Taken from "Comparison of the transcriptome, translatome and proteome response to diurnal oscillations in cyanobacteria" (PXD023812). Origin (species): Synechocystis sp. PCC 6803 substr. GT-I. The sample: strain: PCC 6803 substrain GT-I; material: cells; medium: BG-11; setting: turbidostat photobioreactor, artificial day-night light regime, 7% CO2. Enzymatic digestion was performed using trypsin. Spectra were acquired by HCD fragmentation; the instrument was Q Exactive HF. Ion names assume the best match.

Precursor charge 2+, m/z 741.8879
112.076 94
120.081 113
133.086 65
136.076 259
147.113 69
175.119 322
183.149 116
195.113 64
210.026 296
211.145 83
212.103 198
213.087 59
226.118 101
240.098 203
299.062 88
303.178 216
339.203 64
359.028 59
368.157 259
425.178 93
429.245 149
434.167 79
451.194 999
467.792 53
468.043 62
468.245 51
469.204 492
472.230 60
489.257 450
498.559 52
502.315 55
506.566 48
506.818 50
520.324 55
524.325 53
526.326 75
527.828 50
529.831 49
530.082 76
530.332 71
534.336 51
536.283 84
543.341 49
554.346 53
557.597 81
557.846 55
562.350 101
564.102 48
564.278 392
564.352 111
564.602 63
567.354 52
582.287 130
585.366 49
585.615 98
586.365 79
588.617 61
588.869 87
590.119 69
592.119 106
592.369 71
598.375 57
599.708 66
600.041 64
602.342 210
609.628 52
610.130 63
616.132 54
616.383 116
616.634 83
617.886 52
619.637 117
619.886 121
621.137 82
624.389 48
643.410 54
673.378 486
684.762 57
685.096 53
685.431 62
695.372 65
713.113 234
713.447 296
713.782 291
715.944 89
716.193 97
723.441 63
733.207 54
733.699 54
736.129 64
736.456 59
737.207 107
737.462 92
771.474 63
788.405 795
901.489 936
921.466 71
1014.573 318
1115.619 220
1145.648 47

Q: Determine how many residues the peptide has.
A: Peptide length = 12 residues.

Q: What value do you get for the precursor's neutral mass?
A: Multiplying (m/z − 1.00728) by 2 gives a neutral mass of 1481.761 Da.

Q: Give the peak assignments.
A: 175.119: y1 +R, 303.178: y2 +Q, 489.257: y3 +W, 602.342: y4 +L, 673.378: y5 +A, 788.405: y6 +D, 901.489: y7 +L, 1014.573: y8 +L, 1115.619: y9 +T, 240.098: b2 +(-17.03)-QQ, 368.157: b3 +Q, 469.204: b4 +T, 582.287: b5 +L, 695.372: b6 +L, 472.230: y3-NH3, 451.194: b4-H2O, 564.278: b5-H2O, 212.103: a2

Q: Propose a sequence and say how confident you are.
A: (-17.03)-QQQTLLDALWQR
Reliability: 99%

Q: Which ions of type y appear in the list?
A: y1, y2, y3, y4, y5, y6, y7, y8 and y9.

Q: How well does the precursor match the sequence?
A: The error is -1.0 ppm relative to the theoretical m/z of 741.8886.

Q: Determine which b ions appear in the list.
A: b2, b3, b4, b5 and b6.

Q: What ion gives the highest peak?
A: The annotation at m/z 451.194 is b4-H2O, which stands for the first 4 residues (QQQT), charge 1+ after loss of water.